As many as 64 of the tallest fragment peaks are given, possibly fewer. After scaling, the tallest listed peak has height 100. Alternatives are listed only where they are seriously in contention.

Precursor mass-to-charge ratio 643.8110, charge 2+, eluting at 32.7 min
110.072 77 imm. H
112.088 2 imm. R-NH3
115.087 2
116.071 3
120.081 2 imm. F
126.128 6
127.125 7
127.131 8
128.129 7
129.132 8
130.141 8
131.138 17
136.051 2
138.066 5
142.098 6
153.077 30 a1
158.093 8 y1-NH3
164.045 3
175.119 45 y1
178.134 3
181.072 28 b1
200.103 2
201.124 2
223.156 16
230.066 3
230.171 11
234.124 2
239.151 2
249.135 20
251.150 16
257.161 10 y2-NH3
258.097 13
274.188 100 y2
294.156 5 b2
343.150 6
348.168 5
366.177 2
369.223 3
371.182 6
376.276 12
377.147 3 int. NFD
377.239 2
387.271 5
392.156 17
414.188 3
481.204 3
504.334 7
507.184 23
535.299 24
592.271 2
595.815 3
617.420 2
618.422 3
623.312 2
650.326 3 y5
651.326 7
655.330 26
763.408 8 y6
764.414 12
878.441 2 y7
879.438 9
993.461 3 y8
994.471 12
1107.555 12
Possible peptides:
* [+43.0058]-HLDDINFDVR (99%)
Modified residues: carbamylation on the N-terminus
Precursor mass error: +1.8 ppm
Intensity explained: 46%
Backbone bonds with an ion: 7 of 9
Protein's organism: Homo sapiens
Residues the ladder does not order: N6-D8

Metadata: The sample was taken from Homo sapiens. Sample conditions: strain: U1810; material: lung cancer cell line cells; time: 32 h after transfection; method: TMT-10plex, HiRIEF, Q Exactive. Proteins were proteolysed with trypsin. Fragmented using HCD.